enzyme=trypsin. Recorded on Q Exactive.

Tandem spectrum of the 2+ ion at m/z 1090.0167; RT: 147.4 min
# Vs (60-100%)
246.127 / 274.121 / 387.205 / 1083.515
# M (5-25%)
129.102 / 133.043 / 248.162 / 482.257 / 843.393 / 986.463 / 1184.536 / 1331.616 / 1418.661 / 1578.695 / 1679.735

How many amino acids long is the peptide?
19 residues.

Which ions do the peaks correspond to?
129.102: y1-H2O, 133.043: a1, 246.127: a2, 274.121: b2, 387.205: b3, 482.257: y4, 986.463: y9, 1083.515: y10, 1331.616: y12, 1418.661: y13, 1578.695: y14, 1679.735: y15

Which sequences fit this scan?
1. C(cam)IILTC(cam)SFTPGSC(cam)SLTAYK, probability 0.99